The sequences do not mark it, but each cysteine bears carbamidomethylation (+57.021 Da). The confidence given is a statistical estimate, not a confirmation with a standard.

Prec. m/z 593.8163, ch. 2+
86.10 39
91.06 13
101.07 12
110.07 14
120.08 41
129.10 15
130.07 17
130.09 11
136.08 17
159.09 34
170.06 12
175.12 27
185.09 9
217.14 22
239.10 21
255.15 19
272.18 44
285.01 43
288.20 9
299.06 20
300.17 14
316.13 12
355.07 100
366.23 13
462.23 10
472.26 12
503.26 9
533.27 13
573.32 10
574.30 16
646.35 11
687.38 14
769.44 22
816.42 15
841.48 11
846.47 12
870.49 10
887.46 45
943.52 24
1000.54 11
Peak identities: y1+ +R (175.12); y5+ (503.26); y6+ +A (574.30); y7+ +L (687.38); y8+ +E (816.42); y9+ +A (887.46); y10+ +L (1000.54); b2+ +WL (300.17); a2+ (272.18); imm(L/I) (86.10); imm(W) (159.09)
Peptide matches:
  WLAELAAGAER - 0.99
Formula: C53H83N15O16 | Bonds covered: 7 of 10 | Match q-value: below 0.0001 | Taxon: Frankia alni | Observed mass: 1185.618 Da

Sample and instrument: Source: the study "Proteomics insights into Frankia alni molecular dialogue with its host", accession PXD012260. The sample derives from Frankia alni ACN14a. Recorded for this sample: strain: ACN14a. The digesting enzyme was trypsin. MS used: Q Exactive.